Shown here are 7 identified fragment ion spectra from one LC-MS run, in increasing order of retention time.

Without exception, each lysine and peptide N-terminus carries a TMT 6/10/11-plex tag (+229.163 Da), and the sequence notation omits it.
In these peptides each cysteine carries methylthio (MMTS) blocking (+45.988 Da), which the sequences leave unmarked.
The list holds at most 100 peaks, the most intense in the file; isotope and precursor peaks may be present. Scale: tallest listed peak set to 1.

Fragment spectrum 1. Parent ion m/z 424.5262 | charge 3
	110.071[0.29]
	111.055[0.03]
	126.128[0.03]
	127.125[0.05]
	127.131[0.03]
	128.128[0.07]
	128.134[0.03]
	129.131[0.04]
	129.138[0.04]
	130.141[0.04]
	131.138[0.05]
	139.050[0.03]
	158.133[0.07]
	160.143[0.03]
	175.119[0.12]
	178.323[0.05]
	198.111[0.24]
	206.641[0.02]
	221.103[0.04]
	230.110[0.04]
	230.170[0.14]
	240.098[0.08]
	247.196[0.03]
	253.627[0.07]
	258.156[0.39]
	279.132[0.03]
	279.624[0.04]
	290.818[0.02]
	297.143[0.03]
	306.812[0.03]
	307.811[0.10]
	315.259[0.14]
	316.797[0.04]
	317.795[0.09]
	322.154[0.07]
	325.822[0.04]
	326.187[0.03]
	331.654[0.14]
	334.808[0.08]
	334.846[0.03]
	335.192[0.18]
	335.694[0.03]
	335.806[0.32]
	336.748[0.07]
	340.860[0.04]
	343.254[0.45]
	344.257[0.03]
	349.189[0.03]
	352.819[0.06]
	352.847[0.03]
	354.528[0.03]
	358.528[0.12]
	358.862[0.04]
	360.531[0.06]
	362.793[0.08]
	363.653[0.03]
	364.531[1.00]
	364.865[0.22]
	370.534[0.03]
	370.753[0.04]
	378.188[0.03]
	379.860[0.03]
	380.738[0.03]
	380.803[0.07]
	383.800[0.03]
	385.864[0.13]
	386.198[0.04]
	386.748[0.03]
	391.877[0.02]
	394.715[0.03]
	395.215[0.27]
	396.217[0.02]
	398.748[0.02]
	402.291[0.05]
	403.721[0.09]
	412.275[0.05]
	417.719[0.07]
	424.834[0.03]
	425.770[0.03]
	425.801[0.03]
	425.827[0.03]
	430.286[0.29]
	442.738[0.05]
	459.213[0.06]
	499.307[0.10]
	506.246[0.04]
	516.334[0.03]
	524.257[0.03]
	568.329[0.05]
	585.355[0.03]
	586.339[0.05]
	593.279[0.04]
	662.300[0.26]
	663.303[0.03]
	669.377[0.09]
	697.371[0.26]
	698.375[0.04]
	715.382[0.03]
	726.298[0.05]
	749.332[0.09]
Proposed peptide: ISSS(+79.97)EHM(+15.99)R, 98%
Theoretical neutral mass: 1270.5580 Da
Bond coverage: 5 of 7
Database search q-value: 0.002
From protein: Myomesin 2 (Myom2, Q14BI5)
Position in protein: 1271-1278
Organism: Mus musculus
Peaks accounted for: 175.119 is y1, 322.154 is y2, 459.213 is y3, 230.110 is y3(2+), 343.254 is b1, 430.286 is b2, 258.156 is y2-CH4SO, 395.215 is y3-CH4SO, 198.111 is y3-CH4SO(2+), 524.257 is y4-CH4SO, 412.275 is b2-H2O, 499.307 is b3-H2O, 586.339 is b4-H3PO4, 715.382 is b5-H3PO4, 315.259 is a1, 402.291 is a2, 110.071 is Imm-H, 230.170 is intact tag, 126.128 is reporter ion, 127.125 is reporter ion, 127.131 is reporter ion, 128.128 is reporter ion, 128.134 is reporter ion, 129.131 is reporter ion, 129.138 is reporter ion, 130.141 is reporter ion, 131.138 is reporter ion, 344.257 is b1 M+1, 396.217 is y3-CH4SO M+1

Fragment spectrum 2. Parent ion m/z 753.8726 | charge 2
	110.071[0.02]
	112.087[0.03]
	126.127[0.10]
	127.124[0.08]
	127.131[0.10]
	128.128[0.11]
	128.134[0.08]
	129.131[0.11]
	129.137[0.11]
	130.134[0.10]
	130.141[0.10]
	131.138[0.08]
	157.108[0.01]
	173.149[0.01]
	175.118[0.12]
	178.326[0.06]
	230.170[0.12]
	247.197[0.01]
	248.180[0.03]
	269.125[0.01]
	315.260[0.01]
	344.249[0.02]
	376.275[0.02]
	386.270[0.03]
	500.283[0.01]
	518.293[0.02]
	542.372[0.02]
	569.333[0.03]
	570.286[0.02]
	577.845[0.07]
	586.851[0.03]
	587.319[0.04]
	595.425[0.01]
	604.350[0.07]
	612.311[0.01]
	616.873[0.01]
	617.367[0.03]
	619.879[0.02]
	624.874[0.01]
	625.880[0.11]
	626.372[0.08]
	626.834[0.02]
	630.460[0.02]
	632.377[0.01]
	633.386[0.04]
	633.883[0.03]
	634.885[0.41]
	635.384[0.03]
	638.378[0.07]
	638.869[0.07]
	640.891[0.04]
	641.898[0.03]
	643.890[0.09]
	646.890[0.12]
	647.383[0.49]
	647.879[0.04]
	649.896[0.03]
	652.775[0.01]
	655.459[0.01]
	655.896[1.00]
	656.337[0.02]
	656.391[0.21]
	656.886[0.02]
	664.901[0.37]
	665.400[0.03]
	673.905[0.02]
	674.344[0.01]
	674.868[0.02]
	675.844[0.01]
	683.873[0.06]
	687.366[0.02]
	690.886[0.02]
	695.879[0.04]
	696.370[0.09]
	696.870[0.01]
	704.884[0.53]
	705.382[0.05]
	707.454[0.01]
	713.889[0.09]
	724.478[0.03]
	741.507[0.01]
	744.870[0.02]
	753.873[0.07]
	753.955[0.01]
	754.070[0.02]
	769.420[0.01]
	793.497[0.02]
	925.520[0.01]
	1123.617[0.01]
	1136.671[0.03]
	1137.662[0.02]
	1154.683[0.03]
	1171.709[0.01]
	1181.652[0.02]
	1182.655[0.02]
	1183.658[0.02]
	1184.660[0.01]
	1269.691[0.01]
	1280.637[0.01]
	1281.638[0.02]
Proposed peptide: RRLS(+79.97)S(+79.97)TLER, 90%; RRLS(+79.97)ST(+79.97)LER, 10%
The peaks do not settle the modification site.
Theoretical neutral mass: 1505.7319 Da
Bond coverage: 5 of 8
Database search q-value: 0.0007
From protein: Striated muscle-specific serine/threonine-protein kinase (Speg, Q62407)
Position in protein: 2458-2466
Organism: Mus musculus
Peaks accounted for under the best match: 175.118 is y1, 518.293 is y4, 386.270 is b1, 542.372 is b2, 655.459 is b3, 157.108 is y1-H2O, 500.283 is y4-H2O, 587.319 is y5-H3PO4, 724.478 is b4-H3PO4, 704.884 is parent-H3PO4(2+), 744.870 is parent-H2O(2+), 753.873 is parent(2+), 112.087 is Imm-R-NH3, 230.170 is intact tag, 126.127 is reporter ion, 127.124 is reporter ion, 127.131 is reporter ion, 128.128 is reporter ion, 128.134 is reporter ion, 129.131 is reporter ion, 129.137 is reporter ion, 130.134 is reporter ion, 130.141 is reporter ion, 131.138 is reporter ion, 705.382 is parent-H3PO4(2+) M+1

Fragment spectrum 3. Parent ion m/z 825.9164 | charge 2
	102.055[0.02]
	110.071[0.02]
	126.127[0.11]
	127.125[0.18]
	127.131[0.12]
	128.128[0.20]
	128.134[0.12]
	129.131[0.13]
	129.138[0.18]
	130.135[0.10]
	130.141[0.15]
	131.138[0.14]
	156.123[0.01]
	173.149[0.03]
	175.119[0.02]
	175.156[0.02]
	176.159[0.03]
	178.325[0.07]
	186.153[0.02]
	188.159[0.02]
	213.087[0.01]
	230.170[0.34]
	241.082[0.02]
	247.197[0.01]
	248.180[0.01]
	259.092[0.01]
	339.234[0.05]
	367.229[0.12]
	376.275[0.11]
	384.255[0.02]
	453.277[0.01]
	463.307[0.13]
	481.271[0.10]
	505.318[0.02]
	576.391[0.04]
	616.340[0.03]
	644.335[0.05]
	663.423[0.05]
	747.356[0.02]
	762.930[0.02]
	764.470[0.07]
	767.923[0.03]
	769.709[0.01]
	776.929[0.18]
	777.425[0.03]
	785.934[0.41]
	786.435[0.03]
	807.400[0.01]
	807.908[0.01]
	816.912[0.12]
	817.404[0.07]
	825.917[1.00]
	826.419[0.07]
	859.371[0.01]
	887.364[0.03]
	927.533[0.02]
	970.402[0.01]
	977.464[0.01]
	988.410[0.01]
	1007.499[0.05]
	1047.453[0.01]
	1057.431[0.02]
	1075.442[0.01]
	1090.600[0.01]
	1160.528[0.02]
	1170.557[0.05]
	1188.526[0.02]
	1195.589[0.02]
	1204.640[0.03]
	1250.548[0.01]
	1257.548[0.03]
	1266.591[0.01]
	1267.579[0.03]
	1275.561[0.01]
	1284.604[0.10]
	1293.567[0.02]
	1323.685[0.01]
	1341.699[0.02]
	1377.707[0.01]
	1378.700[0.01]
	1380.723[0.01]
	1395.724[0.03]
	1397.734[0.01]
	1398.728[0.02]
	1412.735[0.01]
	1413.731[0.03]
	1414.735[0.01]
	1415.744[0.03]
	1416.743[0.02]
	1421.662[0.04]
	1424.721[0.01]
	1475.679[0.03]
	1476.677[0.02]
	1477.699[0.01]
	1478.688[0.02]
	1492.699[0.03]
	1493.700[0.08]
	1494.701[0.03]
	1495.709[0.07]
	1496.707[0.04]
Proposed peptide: HNYY(+79.97)TSISK, 95%; HNY(+79.97)YTSISK, 5%
The peaks do not settle the modification site.
Theoretical neutral mass: 1649.8220 Da
Bond coverage: 8 of 8
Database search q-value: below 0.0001
From protein: Phosphoglycerate mutase 2 (Pgam2, O70250)
Position in protein: 130-138
Organism: Mus musculus
Peaks accounted for under the best match: 376.275 is y1, 463.307 is y2, 576.391 is y3, 663.423 is y4, 764.470 is y5, 1007.499 is y6, 1170.557 is y7, 1284.604 is y8, 367.229 is b1, 481.271 is b2, 644.335 is b3, 887.364 is b4, 988.410 is b5, 1075.442 is b6, 1188.526 is b7, 1275.561 is b8, 1266.591 is y8-H2O, 1267.579 is y8-NH3, 970.402 is b5-H2O, 1057.431 is b6-H2O, 1257.548 is b8-H2O, 339.234 is a1, 453.277 is a2, 616.340 is a3, 859.371 is a4, 1047.453 is a6, 1160.528 is a7, 776.929 is parent-H3PO4(2+), 816.912 is parent-H2O(2+), 825.917 is parent(2+), 110.071 is Imm-H, 230.170 is intact tag, 126.127 is reporter ion, 127.125 is reporter ion, 127.131 is reporter ion, 128.128 is reporter ion, 128.134 is reporter ion, 129.131 is reporter ion, 129.138 is reporter ion, 130.135 is reporter ion, 130.141 is reporter ion, 131.138 is reporter ion, 777.425 is parent-H3PO4(2+) M+1, 826.419 is parent(2+) M+1

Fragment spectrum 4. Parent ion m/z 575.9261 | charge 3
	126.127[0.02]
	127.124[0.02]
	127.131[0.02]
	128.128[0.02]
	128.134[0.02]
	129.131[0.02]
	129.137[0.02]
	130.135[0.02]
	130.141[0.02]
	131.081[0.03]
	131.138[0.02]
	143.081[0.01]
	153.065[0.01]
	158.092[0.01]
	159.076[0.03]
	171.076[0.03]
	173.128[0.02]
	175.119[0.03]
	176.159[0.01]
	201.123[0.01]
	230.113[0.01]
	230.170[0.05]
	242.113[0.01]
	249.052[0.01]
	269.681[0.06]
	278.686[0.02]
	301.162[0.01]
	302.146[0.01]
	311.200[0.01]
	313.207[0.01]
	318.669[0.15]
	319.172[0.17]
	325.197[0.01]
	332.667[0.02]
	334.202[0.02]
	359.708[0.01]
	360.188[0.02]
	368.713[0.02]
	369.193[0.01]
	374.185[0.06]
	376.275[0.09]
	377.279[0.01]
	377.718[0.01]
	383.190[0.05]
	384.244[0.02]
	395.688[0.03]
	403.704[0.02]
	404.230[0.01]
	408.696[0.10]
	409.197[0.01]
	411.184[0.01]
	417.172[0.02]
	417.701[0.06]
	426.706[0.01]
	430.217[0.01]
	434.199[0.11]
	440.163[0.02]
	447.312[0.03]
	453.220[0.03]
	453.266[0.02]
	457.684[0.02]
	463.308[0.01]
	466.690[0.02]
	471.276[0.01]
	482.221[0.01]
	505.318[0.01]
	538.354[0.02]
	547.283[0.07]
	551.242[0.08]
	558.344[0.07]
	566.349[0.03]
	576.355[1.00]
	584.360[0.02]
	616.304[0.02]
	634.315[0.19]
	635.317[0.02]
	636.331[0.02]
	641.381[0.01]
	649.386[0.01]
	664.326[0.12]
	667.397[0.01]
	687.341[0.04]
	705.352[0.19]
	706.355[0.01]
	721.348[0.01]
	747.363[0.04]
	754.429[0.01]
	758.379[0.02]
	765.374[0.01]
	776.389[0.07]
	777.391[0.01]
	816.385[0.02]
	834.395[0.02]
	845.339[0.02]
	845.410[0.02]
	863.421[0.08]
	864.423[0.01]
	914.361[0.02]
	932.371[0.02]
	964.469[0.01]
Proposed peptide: T(+79.97)AS(+79.97)LTSAASIDGSR, 99%
Theoretical neutral mass: 1724.7586 Da
Bond coverage: 11 of 13
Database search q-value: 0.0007
From protein: Protein NDRG2 (Ndrg2, Q9QYG0)
Position in protein: 330-343
Organism: Mus musculus
Peaks accounted for: 175.119 is y1, 319.172 is y3, 434.199 is y4, 547.283 is y5, 634.315 is y6, 705.352 is y7, 776.389 is y8, 863.421 is y9, 964.469 is y10, 411.184 is b1, 482.221 is b2, 158.092 is y1-NH3, 301.162 is y3-H2O, 302.146 is y3-NH3, 417.172 is y4-NH3, 616.304 is y6-H2O, 687.341 is y7-H2O, 758.379 is y8-H2O, 845.410 is y9-H2O, 384.244 is b2-H3PO4, 551.242 is b3-H3PO4, 664.326 is b4-H3PO4, 765.374 is b5-H3PO4, 845.339 is b5-H2O, 932.371 is b6-H2O, 383.190 is a1, 131.081 is int. SA-CO, 143.081 is int. AA, 159.076 is int. SA, 173.128 is int. SI-CO, 201.123 is int. SI, 230.113 is int. SAA, 230.170 is intact tag, 126.127 is reporter ion, 127.124 is reporter ion, 127.131 is reporter ion, 128.128 is reporter ion, 128.134 is reporter ion, 129.131 is reporter ion, 129.137 is reporter ion, 130.135 is reporter ion, 130.141 is reporter ion, 131.138 is reporter ion, 635.317 is y6 M+1, 706.355 is y7 M+1, 777.391 is y8 M+1, 864.423 is y9 M+1

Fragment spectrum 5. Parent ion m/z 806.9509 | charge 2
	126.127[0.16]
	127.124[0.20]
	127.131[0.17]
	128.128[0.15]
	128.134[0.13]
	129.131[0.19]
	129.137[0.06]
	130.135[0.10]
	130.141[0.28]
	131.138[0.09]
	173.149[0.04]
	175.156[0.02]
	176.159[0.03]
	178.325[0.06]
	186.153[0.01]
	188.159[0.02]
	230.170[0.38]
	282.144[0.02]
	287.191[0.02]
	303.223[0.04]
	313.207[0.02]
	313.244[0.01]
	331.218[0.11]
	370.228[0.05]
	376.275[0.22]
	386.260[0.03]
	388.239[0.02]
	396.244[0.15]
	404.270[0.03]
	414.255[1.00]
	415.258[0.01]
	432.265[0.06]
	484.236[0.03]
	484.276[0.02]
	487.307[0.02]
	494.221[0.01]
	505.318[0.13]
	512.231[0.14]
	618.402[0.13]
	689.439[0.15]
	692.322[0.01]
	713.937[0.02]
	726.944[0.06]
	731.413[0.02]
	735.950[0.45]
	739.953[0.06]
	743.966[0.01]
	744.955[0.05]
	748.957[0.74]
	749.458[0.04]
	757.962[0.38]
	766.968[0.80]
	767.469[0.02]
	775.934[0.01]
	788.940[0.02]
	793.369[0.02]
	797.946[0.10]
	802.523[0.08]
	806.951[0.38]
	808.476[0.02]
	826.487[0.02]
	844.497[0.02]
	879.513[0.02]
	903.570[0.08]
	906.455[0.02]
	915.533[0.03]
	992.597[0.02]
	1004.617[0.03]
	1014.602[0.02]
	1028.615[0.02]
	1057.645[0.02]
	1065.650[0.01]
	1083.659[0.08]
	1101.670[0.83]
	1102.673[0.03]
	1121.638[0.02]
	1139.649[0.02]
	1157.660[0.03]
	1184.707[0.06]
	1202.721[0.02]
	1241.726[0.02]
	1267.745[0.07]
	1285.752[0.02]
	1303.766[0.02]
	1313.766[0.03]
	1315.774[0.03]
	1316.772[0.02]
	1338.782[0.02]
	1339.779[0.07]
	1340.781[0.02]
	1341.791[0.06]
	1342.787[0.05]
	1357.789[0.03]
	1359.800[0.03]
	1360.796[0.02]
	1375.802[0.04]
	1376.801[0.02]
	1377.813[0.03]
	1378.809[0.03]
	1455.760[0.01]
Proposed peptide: TT(+79.97)PTTLALEK, 99%
Theoretical neutral mass: 1611.8890 Da
Bond coverage: 9 of 9
From protein: Titin (Ttn, A2ASS6)
Position in protein: 18658-18667
Organism: Mus musculus
Peaks accounted for: 376.275 is y1, 505.318 is y2, 618.402 is y3, 689.439 is y4, 802.523 is y5, 903.570 is y6, 1004.617 is y7, 1101.670 is y8, 331.218 is b1, 512.231 is b2, 487.307 is y2-H2O, 1083.659 is y8-H2O, 1184.707 is y9-H3PO4, 414.255 is b2-H3PO4, 494.221 is b2-H2O, 692.322 is b4-H2O, 793.369 is b5-H2O, 826.487 is b6-H3PO4, 906.455 is b6-H2O, 1139.649 is b9-H3PO4, 303.223 is a1, 484.236 is a2, 757.962 is parent-H3PO4(2+), 797.946 is parent-H2O(2+), 806.951 is parent(2+), 484.276 is int. PTTLA, 230.170 is intact tag, 126.127 is reporter ion, 127.124 is reporter ion, 127.131 is reporter ion, 128.128 is reporter ion, 128.134 is reporter ion, 129.131 is reporter ion, 129.137 is reporter ion, 130.135 is reporter ion, 130.141 is reporter ion, 131.138 is reporter ion, 415.258 is b2-H3PO4 M+1, 1102.673 is y8 M+1

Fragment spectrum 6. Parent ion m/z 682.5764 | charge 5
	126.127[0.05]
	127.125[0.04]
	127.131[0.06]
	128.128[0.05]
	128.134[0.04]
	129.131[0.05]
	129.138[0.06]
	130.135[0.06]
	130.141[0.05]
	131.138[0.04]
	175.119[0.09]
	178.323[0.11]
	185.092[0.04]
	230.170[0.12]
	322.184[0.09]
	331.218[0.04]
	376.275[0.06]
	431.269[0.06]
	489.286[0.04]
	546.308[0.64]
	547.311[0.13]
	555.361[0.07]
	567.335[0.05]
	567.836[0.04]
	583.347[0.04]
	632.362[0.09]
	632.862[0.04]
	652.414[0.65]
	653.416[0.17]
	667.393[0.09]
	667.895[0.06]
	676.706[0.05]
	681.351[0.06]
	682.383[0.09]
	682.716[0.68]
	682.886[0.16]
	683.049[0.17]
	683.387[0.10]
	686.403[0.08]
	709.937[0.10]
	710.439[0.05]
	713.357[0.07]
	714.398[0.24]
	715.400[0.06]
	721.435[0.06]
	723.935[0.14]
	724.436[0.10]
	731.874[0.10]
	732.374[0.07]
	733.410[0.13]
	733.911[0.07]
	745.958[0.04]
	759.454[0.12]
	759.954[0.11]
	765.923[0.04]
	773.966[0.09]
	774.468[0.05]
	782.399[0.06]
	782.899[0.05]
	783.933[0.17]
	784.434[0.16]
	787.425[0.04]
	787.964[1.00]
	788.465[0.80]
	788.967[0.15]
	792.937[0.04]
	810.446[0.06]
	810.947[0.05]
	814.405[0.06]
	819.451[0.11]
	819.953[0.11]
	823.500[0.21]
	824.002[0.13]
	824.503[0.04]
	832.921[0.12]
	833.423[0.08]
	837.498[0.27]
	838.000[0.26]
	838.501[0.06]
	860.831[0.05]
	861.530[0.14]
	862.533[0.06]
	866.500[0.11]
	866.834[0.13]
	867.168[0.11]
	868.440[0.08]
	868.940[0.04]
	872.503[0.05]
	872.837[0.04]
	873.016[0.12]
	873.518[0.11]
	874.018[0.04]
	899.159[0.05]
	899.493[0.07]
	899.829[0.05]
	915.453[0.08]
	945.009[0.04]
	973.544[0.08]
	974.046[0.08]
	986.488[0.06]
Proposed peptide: TTGGPAPVVRPAIAGVATTTSLRADS(+79.97)PPAVIR, 95%
Theoretical neutral mass: 3407.8493 Da
Bond coverage: 16 of 31
From protein: Nascent polypeptide-associated complex subunit alpha, muscle-specific form (Naca, P70670)
Position in protein: 540-571
Organism: Mus musculus
Peaks accounted for: 175.119 is y1, 555.361 is y5, 652.414 is y6, 731.874 is y13(2+), 782.399 is y14(2+), 832.921 is y15(2+), 868.440 is y16(2+), 899.159 is y26(3+), 331.218 is b1, 489.286 is b3, 546.308 is b4, 714.398 is b6, 583.347 is b10(2+), 667.393 is b12(2+), 723.935 is b13(2+), 759.454 is b14(2+), 787.964 is b15(2+), 837.498 is b16(2+), 873.016 is b17(2+), 721.435 is y7-H3PO4, 632.362 is y12-H3PO4(2+), 733.410 is y14-H3PO4(2+), 783.933 is y15-H3PO4(2+), 819.451 is y16-H3PO4(2+), 686.403 is a6, 230.170 is intact tag, 126.127 is reporter ion, 127.125 is reporter ion, 127.131 is reporter ion, 128.128 is reporter ion, 128.134 is reporter ion, 129.131 is reporter ion, 129.138 is reporter ion, 130.135 is reporter ion, 130.141 is reporter ion, 131.138 is reporter ion, 547.311 is b4 M+1, 632.862 is y12-H3PO4(2+) M+1, 653.416 is y6 M+1, 667.895 is b12(2+) M+1, 715.400 is b6 M+1, 724.436 is b13(2+) M+1, 732.374 is y13(2+) M+1, 733.911 is y14-H3PO4(2+) M+1, 759.954 is b14(2+) M+1, 782.899 is y14(2+) M+1, 784.434 is y15-H3PO4(2+) M+1, 788.465 is b15(2+) M+1, 788.967 is b15(2+) M+2, 819.953 is y16-H3PO4(2+) M+1, 833.423 is y15(2+) M+1, 838.000 is b16(2+) M+1, 838.501 is b16(2+) M+2, 868.940 is y16(2+) M+1, 873.518 is b17(2+) M+1, 874.018 is b17(2+) M+2, 899.493 is y26(3+) M+1, 899.829 is y26(3+) M+2

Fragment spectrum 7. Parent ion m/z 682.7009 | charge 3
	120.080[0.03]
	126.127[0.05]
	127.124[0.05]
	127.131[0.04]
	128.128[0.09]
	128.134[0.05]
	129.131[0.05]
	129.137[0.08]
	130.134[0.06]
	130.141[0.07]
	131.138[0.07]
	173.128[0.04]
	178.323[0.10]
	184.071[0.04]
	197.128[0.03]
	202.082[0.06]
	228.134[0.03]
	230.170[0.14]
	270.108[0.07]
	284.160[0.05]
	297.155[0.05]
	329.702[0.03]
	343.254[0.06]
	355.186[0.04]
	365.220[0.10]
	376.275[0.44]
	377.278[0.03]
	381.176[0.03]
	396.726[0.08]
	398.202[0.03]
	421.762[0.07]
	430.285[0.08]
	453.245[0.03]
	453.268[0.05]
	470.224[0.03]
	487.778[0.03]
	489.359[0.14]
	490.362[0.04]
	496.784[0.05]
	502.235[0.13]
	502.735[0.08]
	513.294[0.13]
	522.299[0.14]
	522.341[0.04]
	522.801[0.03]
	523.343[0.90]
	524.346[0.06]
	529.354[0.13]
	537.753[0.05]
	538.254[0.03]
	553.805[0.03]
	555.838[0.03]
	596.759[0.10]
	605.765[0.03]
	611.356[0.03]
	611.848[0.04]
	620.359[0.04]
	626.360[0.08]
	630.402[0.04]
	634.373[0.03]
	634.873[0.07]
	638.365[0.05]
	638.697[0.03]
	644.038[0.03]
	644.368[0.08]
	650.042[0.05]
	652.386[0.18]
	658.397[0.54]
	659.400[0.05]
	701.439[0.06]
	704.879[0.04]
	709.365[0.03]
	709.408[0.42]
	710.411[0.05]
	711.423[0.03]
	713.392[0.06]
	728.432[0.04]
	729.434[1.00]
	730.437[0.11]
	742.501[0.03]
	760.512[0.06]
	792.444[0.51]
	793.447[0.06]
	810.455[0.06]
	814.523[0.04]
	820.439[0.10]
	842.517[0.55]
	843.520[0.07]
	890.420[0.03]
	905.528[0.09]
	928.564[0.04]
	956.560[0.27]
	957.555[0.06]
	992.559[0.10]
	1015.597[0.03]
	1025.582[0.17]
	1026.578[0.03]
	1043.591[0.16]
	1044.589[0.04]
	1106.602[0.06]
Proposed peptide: LSVEALNSLT(+79.97)GEFK, 99%
Theoretical neutral mass: 2045.0852 Da
Bond coverage: 13 of 13
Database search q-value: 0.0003
From protein: Creatine kinase M-type (Ckm, P07310)
Position in protein: 157-170
Organism: Mus musculus
Peaks accounted for: 376.275 is y1, 523.343 is y2, 652.386 is y3, 709.408 is y4, 890.420 is y5, 343.254 is b1, 430.285 is b2, 529.354 is b3, 658.397 is b4, 729.434 is b5, 842.517 is b6, 956.560 is b7, 1043.591 is b8, 634.373 is y3-H2O, 792.444 is y5-H3PO4, 396.726 is y5-H3PO4(2+), 905.528 is y6-H3PO4, 453.268 is y6-H3PO4(2+), 992.559 is y7-H3PO4, 496.784 is y7-H3PO4(2+), 1106.602 is y8-H3PO4, 553.805 is y8-H3PO4(2+), 1025.582 is b8-H2O, 630.402 is a4, 701.439 is a5, 814.523 is a6, 928.564 is a7, 1015.597 is a8, 650.042 is parent-H3PO4(3+), 184.071 is int. NS-H2O, 202.082 is int. NS, 228.134 is int. LN, 120.080 is Imm-F, 230.170 is intact tag, 126.127 is reporter ion, 127.124 is reporter ion, 127.131 is reporter ion, 128.128 is reporter ion, 128.134 is reporter ion, 129.131 is reporter ion, 129.137 is reporter ion, 130.134 is reporter ion, 130.141 is reporter ion, 131.138 is reporter ion, 377.278 is y1 M+1, 524.346 is y2 M+1, 659.400 is b4 M+1, 710.411 is y4 M+1, 730.437 is b5 M+1, 793.447 is y5-H3PO4 M+1, 843.520 is b6 M+1, 957.555 is b7 M+1, 1026.578 is b8-H2O M+1, 1044.589 is b8 M+1

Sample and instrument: Organism of origin: Mus musculus. Recorded for this sample: strain: C57BL/6J; material: quadriceps muscle; extract: TiO2 phosphopeptide enrichment (acetyl-lysine flow-through); sex: female; mixed groups: young, aged, aged + Corylin, pooled reference. Proteins were digested with trypsin. MS instrument: Orbitrap Fusion Lumos.